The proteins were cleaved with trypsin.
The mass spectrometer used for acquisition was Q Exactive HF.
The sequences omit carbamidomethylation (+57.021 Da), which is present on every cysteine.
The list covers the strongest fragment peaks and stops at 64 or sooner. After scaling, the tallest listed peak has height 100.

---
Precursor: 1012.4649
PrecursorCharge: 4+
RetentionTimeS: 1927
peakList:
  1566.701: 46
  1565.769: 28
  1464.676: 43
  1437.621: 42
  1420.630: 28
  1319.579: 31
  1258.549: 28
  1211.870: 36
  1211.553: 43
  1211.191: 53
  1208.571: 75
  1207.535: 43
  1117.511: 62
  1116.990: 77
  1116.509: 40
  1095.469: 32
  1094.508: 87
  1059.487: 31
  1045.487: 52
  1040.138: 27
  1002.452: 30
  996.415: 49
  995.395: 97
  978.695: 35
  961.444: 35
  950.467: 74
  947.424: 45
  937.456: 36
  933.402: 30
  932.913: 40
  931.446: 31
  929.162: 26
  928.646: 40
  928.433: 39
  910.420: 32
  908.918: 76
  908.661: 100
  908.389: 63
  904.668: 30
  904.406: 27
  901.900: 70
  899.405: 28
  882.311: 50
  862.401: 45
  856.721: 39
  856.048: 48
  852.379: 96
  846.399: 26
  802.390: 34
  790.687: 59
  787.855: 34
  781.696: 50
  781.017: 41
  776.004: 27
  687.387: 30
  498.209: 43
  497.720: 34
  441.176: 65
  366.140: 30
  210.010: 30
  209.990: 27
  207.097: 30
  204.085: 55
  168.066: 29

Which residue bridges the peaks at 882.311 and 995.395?
It works out to 113.084, which fits leucine or isoleucine (L/I) (residue mass 113.084).

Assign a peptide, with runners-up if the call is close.
[Gln->pyro-Glu]-QESSESHNIVITEHEVAQDDHLTQQYNEDRNPIST (very strong, 99%)

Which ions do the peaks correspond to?
207.097 (y2), 687.387 (y6), 802.390 (y7), 931.446 (y8), 1045.487 (y9), 1208.571 (y10), 1464.676 (y12), 1420.630 (y24^2), 947.424 (y24^3), 1211.553 (y31^3), 882.311 (b8), 995.395 (b9), 498.209 (b9^2), 1437.621 (b13), 787.855 (b14^2), 852.379 (b15^2), 901.900 (b16^2), 1116.509 (b20^2), 904.406 (b24^3), 1319.579 (y11-17), 928.433 (b17-18^2)

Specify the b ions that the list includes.
b8, b9, b13, b14, b15, b16, b20 and b24.

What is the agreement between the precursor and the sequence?
The m/z calculates to 1012.4613, so the error is +3.5 ppm.

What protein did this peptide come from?
Semenogelin-2 (SEMG2, Q02383), residues 548 to 582.

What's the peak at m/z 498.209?
m/z 498.209, ion b9^2, the first 9 residues (QESSESHNI), charge 2+.